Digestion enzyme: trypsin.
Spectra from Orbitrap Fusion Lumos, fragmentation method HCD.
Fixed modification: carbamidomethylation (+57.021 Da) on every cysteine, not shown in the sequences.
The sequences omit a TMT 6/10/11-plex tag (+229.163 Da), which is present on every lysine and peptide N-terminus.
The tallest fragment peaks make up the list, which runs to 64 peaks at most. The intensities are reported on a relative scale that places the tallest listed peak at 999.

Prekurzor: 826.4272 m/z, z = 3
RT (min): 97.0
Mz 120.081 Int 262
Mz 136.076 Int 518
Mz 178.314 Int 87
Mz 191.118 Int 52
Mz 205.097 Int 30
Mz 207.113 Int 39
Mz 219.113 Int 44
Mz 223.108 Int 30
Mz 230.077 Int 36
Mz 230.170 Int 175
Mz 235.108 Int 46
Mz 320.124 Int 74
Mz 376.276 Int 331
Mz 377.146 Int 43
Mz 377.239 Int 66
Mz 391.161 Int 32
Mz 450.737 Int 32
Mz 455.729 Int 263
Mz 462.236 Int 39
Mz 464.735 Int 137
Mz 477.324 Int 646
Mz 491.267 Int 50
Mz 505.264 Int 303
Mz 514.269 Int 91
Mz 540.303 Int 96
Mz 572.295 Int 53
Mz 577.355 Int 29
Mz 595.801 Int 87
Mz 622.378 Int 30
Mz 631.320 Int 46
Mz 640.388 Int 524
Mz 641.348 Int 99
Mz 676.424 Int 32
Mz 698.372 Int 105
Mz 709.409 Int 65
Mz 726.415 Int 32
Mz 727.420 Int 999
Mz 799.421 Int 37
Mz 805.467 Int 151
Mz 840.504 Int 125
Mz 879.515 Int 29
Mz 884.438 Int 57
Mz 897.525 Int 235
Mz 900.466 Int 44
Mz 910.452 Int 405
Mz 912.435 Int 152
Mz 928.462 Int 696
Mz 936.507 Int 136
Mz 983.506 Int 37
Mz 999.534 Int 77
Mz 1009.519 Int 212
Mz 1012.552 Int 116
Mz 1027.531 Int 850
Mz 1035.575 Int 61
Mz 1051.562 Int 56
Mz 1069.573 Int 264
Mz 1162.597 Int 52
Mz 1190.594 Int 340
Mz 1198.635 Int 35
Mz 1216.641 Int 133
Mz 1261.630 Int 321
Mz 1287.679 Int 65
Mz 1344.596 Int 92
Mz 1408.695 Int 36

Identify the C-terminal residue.
The residue is lysine (K).

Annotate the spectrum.
120.081 [imm F], 136.076 [imm Y], 191.118 [AF-CO internal], 205.097 [FG internal], 207.113 [YA-CO internal], 219.113 [AF internal], 230.077 [GDG internal], 230.170 [cleaved tag], 235.108 [YA internal], 320.124 [FGD internal], 376.276 [y1+], 377.146 [FGDG internal], 377.239 [b1+], 391.161 [AFGD internal], 477.324 [y2+], 540.303 [b2+], 622.378 [y3-H2O+], 640.388 [y3+], 641.348 [b3+], 698.372 [b4+], 709.409 [y4-H2O+], 727.420 [y4+], 840.504 [y5+], 879.515 [y6-H2O+], 897.525 [y6+], 900.466 [a6+], 910.452 [b6-H2O+], 928.462 [b6+], 999.534 [a7+], 1009.519 [b7-H2O+], 1012.552 [y7+], 1027.531 [b7+], 1051.562 [y8-H2O+], 1069.573 [y8+], 1162.597 [a8+], 1190.594 [b8+], 1198.635 [y9-H2O+], 1216.641 [y9+], 1261.630 [b9+], 1287.679 [y10+], 1408.695 [b10+]

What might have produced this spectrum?
FYTGETVYAFGDGLSYTK
P(correct): 99%

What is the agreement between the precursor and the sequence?
The calculated value is m/z 826.4262, and the resulting error is +1.2 ppm.

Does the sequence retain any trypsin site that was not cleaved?
No.